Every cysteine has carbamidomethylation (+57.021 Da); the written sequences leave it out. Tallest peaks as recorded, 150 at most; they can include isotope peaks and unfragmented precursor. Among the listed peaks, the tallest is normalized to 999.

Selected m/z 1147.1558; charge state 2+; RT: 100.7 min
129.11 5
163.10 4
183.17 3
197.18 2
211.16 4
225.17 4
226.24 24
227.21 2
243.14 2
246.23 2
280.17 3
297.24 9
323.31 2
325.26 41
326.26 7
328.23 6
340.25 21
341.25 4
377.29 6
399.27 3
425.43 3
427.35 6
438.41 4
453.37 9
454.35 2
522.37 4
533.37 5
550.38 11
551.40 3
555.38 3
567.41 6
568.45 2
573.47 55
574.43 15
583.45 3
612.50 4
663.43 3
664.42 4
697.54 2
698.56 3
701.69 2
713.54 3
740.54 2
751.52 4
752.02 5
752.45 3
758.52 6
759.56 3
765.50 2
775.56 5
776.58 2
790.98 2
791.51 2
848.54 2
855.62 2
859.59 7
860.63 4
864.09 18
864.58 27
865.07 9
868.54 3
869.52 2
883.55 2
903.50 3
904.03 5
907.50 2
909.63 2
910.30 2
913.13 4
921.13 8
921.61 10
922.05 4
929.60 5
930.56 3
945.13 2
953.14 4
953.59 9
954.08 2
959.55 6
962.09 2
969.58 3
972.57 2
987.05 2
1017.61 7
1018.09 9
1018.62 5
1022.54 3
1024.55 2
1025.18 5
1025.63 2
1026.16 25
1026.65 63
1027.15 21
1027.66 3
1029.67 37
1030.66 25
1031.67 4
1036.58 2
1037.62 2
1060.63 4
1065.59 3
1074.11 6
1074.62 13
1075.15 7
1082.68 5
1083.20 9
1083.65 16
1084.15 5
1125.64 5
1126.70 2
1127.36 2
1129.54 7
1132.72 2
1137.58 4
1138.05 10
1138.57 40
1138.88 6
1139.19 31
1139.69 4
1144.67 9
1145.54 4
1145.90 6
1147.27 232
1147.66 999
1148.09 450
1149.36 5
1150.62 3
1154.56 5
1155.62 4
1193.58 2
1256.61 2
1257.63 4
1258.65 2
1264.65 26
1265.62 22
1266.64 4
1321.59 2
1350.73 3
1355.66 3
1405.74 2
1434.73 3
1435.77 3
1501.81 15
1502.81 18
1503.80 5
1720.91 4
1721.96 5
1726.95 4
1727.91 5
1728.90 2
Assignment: none found
Measured neutral mass: 2292.297 Da

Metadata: In terms of species, the sample is from Homo sapiens. The proteins were cleaved with trypsin. Fragmentation by HCD; spectra measured on Orbitrap Fusion Lumos. Fragment tolerance: 0.5 m/z.